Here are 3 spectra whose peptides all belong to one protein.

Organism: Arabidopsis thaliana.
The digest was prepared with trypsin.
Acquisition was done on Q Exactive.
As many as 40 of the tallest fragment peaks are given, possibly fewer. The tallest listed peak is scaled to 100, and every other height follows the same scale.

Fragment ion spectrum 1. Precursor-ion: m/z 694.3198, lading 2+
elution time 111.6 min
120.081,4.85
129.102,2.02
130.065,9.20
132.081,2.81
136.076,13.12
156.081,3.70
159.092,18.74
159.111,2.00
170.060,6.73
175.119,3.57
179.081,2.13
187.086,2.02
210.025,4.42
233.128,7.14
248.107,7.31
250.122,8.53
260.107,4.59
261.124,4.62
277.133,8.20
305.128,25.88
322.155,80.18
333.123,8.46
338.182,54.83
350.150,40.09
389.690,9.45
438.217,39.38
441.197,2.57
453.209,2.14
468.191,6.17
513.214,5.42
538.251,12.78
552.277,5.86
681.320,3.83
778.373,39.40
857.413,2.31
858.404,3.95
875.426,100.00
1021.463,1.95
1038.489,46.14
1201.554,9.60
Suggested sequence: WYYPPEVDYR
Est. probability: 0.99
Peak labels: 175.119 (y1); 338.182 (y2); 453.209 (y3); 552.277 (y4); 681.320 (y5); 778.373 (y6); 389.690 (y6^2); 875.426 (y7); 438.217 (y7^2); 1038.489 (y8); 1201.554 (y9); 350.150 (b2); 513.214 (b3); 857.413 (y7-H2O); 858.404 (y7-NH3); 1021.463 (y8-NH3); 322.155 (a2); 233.128 (int. YP-CO); 261.124 (int. YP); 441.197 (int. PEVD); 538.251 (int. PPEVD); 136.076 (imm Y); 159.092 (imm W)

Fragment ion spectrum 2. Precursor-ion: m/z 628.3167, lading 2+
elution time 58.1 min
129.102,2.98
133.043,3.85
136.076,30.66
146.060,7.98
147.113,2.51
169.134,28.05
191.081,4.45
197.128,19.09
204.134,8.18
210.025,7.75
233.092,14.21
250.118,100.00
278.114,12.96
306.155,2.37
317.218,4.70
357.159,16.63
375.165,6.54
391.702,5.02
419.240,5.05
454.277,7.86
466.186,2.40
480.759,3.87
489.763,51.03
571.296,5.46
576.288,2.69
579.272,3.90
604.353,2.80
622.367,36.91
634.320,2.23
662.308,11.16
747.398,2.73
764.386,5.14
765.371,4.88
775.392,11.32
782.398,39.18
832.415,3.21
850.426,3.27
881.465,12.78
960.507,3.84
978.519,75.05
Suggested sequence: NYPVC[Carbamidomethyl]PAHLGK
Est. probability: 0.99
Peak labels: 147.113 (y1); 204.134 (y2); 317.218 (y3); 454.277 (y4); 622.367 (y6); 782.398 (y7); 391.702 (y7^2); 881.465 (y8); 978.519 (y9); 489.763 (y9^2); 571.296 (y10^2); 278.114 (b2); 375.165 (b3); 129.102 (y1-H2O); 765.371 (y7-NH3); 357.159 (b3-H2O); 250.118 (a2); 169.134 (int. PV-CO); 197.128 (int. PV); 306.155 (int. PAH); 419.240 (int. PAHL); 466.186 (int. C[Carbamidomethyl]PAH); 662.308 (int. PVC[Carbamidomethyl]PAH); 133.043 (imm C(cam)); 136.076 (imm Y)

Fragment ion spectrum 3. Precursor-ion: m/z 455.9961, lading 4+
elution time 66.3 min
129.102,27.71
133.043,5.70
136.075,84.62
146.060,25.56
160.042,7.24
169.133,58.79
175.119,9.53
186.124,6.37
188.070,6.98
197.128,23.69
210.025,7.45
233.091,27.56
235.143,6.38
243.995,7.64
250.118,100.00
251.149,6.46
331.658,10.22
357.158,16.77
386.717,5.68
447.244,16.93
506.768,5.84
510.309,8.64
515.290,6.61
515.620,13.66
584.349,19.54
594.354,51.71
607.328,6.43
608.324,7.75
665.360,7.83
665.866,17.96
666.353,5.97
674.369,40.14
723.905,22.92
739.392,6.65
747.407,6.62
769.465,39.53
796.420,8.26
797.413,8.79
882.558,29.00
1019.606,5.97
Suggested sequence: NYPVC[Carbamidomethyl]PAHLGKQPIAR
Est. probability: 0.99
Peak labels: 175.119 (y1); 584.349 (y5); 769.465 (y7); 882.558 (y8); 1019.606 (y9); 510.309 (y9^2); 594.354 (y11^2); 674.369 (y12^2); 723.905 (y13^2); 515.290 (y14^3); 386.717 (y14^4); 357.158 (b3-H2O); 250.118 (a2); 169.133 (int. PV-CO); 186.124 (int. GK); 197.128 (int. PV); 251.149 (int. HL); 133.043 (imm C(cam)); 136.075 (imm Y)

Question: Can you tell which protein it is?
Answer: NAD(P)H-quinone oxidoreductase subunit N, chloroplastic (ndhN, Q9LVM2).

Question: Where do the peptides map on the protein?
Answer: NYPVCPAHLGK (118-128), NYPVCPAHLGKQPIAR (118-133), WYYPPEVDYR (134-143).

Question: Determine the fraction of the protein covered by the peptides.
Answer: covered=26; length=209 residues; coverage=12%